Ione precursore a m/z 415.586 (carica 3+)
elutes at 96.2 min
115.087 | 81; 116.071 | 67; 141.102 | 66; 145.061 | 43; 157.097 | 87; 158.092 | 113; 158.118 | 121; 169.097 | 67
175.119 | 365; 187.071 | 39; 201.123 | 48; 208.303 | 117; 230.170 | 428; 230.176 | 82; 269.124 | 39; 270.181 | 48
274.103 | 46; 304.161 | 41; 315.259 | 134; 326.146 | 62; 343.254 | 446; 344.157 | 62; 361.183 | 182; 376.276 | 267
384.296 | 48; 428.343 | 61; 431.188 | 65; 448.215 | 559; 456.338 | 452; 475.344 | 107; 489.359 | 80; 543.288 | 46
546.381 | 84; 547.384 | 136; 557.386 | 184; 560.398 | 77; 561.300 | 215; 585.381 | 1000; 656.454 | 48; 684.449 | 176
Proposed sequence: [TMT6plex]-LLEVLSGER
Certainty: low, 50%
Other contenders: [TMT6plex]-LLEVISGER (low, 50%)
Mass alone cannot separate the I and L versions.
Ion assignments, assuming the first: int SG at 145.061, y1-NH3+ at 158.092, y1+ at 175.119, int GE at 187.071, int LS at 201.123, whole tag at 230.170, int SGE at 274.103, y2+ at 304.161, a1+ at 315.259, b1+ at 343.254, y3-NH3+ at 344.157, y3+ at 361.183, a2+ at 428.343, y4-NH3+ at 431.188, y4+ at 448.215, b2+ at 456.338, y5-H2O+ at 543.288, a3+ at 557.386, y5+ at 561.300, b3+ at 585.381, a4+ at 656.454, b4+ at 684.449

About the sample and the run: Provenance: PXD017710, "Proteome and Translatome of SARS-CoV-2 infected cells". The biological source of the sample is Homo sapiens. Sample conditions: run type: fraction series; material: cells; fraction: 5. Peptides were produced with trypsin as the protease. The instrument in this experiment was Q Exactive HF; ions were fragmented by HCD.